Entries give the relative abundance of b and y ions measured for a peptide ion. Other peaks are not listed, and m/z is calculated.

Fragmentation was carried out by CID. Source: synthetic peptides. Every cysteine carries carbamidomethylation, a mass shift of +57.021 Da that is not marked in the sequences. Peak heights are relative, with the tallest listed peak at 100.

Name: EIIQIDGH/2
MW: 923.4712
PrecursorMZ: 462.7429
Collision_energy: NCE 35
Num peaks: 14
156.077 3 y1
213.098 11 y2
243.134 17 b2
285.138 12 y5++
328.125 77 y3
341.680 74 y6++
356.218 6 b3
398.222 1 y7++
441.209 100 y4
484.277 3 b4
569.268 70 y5
597.361 4 b5
682.352 32 y6
712.388 2 b6

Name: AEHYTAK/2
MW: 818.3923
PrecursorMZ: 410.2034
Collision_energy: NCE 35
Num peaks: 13
147.113 6 y1
201.087 8 b2
301.632 6 b5++
310.164 100 y5++
319.198 8 y3
338.146 14 b3
374.685 8 y6++
482.261 19 y4
501.209 3 b4
602.257 2 b5
619.320 44 y5
673.294 10 b6
748.362 2 y6

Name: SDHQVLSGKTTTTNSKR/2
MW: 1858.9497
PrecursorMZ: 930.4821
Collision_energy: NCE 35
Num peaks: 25
340.125 2 b3
468.184 10 b4
504.289 1 y4
567.252 12 b5
605.337 2 y5
680.336 9 b6
696.894 2 y13++
706.384 4 y6
760.923 7 y14++
767.368 5 b7
807.432 10 y7
824.390 2 b8
829.453 100 y15++
886.966 2 y16++
908.480 20 y8
952.485 4 b9
1036.575 5 y9
1053.532 1 b10
1093.596 19 y10
1154.580 1 b11
1180.628 26 y11
1293.712 24 y12
1392.781 12 y13
1520.839 3 y14
1685.845 5 b16

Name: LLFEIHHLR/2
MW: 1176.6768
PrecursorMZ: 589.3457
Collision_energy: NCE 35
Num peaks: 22
175.119 4 y1
227.175 7 b2
281.664 2 y4++
288.203 13 y2
338.206 9 y5++
374.244 5 b3
377.218 2 b6++
402.727 4 y6++
425.262 45 y3
445.748 2 b7++
476.262 100 y7++
502.290 5 b8++
503.286 20 b4
532.804 28 y8++
562.321 77 y4
616.370 6 b5
675.405 24 y5
753.429 19 b6
804.448 18 y6
890.488 13 b7
951.516 39 y7
1003.572 16 b8

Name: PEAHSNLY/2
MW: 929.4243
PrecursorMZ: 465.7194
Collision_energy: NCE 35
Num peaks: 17
182.081 26 y1
227.103 4 b2
295.165 13 y2
298.140 2 b3
318.640 44 b6++
352.672 13 y6++
375.182 100 b7++
409.208 2 y3
417.193 1 y7++
435.199 13 b4
496.240 3 y4
522.231 4 b5
633.299 2 y5
636.274 21 b6
704.336 5 y6
749.358 46 b7
833.379 2 y7

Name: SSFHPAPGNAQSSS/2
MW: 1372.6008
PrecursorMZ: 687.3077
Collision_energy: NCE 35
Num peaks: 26
280.114 5 y3
391.185 2 b8++
408.173 9 y4
459.199 18 b4
479.210 5 y5
483.725 4 b10++
526.741 4 y11++
547.754 27 b11++
556.251 1 b5
591.270 72 b12++
593.253 3 y6
600.276 18 y12++
627.289 100 b6
634.786 69 b13++
643.792 22 y13++
650.274 3 y7
724.341 2 b7
747.327 82 y8
781.363 3 b8
818.364 2 y9
895.406 18 b9
915.417 22 y10
966.443 29 b10
1052.476 5 y11
1094.501 44 b11
1181.533 7 b12

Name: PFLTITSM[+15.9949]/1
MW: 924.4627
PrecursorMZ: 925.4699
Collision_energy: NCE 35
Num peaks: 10
354.133 16 y3
358.213 56 b3
459.260 66 b4
467.217 20 y4
568.265 36 y5
572.344 96 b5
673.392 94 b6
681.349 26 y6
760.424 100 b7
828.417 4 y7

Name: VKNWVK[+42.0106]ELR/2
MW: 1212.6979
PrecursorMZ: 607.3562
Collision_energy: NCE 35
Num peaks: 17
175.119 1 y1
228.171 10 b2
288.203 15 y2
342.214 7 b3
399.237 1 b6++
417.246 8 y3
493.775 2 y7++
528.293 7 b4
557.822 24 y8++
587.351 27 y4
627.361 5 b5
686.420 28 y5
797.467 5 b6
872.499 34 y6
926.509 14 b7
986.542 100 y7
1039.594 6 b8